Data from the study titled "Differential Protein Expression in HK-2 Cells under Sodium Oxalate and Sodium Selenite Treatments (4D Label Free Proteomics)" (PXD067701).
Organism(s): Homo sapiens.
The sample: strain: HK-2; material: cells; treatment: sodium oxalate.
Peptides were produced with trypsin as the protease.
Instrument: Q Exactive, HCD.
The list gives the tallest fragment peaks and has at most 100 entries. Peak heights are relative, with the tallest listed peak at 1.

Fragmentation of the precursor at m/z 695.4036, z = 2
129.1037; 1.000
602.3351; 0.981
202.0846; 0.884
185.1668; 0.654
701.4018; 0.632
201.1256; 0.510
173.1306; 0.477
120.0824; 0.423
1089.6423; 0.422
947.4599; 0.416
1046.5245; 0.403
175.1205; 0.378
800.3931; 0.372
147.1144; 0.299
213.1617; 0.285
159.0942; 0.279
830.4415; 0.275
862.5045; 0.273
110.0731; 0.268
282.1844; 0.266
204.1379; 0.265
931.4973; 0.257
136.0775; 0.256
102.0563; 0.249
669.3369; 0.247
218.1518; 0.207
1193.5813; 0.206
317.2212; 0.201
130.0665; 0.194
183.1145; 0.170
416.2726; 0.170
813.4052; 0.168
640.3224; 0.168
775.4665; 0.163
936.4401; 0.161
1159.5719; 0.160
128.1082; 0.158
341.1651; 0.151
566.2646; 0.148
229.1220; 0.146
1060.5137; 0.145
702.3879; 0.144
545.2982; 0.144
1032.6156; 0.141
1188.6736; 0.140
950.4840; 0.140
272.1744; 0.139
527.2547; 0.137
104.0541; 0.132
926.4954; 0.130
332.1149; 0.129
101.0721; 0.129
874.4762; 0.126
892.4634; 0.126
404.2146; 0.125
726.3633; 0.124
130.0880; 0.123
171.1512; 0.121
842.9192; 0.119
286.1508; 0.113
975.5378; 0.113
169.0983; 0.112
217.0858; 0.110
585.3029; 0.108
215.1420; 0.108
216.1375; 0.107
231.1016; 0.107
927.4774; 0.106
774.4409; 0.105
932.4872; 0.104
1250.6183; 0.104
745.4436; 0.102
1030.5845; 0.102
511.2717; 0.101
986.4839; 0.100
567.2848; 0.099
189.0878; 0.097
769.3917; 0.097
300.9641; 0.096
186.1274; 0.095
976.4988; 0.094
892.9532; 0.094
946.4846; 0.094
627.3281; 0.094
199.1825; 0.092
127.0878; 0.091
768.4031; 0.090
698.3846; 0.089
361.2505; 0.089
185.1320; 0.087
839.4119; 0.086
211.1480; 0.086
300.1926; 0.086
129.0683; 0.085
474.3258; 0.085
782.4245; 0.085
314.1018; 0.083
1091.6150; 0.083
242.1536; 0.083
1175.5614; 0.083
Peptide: SNVGGLSGMILTLK (85%)
Mods: none
Elemental formula: C60H108N16O19S
Intensity explained: 18%
Bonds covered: 8 of 13
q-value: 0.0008
Source protein: Zinc phosphodiesterase ELAC protein 2 (ELAC2, Q9BQ52)
Residues: 116-129
Neutral mass: 1388.793 Da
Ion assignments:
- 104.0541: immonium M
- 129.1037: y1-H2O
- 130.0880: y1-NH3
- 147.1144: y1
- 202.0846: b2
- 361.2505: y3
- 474.3258: y4
- 775.4665: y7
- 862.5045: y8
- 1032.6156: y10
- 1089.6423: y11